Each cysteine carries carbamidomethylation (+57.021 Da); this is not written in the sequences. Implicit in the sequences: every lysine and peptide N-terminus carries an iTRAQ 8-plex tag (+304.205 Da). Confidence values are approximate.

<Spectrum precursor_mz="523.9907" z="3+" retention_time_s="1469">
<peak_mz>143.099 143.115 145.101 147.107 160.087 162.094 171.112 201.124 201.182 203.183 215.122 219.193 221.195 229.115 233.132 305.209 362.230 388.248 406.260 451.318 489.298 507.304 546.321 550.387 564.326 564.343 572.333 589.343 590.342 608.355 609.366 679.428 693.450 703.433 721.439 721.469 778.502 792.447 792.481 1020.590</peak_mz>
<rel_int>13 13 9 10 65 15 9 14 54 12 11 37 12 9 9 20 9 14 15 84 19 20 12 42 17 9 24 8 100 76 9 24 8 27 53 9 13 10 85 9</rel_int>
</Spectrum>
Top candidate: TTTIAVEVK [0.99]
Mods: only the fixed ones
Chemical formula: C56[13C]14H124N16[15N]2O21
Calculated mass: 1568.9599 Da
Share of listed intensity explained: 57%
Bond coverage: 8 of 8
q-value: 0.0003
Source protein: Vigilin (Hdlbp, Q8VDJ3)
Protein positions: 295-303
Organism: Mus musculus
Neutral mass: 1568.950 Da
Peaks accounted for: int(AV) 171.112, b1 406.260, y1 451.318, b2-H2O 489.298, b2 507.304, y2 550.387, b3-H2O 590.342, b3 608.355, y3 679.428, b4-H2O 703.433, b4 721.439, y4 778.502, b5 792.481, b7 1020.590

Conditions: The origin of the sample is Mus musculus. The sample: material: cultured fibroblast cells; time: 24 h treatment; medium: DMEM with 10% fetal bovine serum; mixed in run: normal NIH-3T3 and Ras-transformed NIH-3T3 cells treated with vehicle (DMSO), geldanamycin, PU-H71 or pochoxime A. Cleavage enzyme: trypsin. Acquisition instrument: TripleTOF 5600.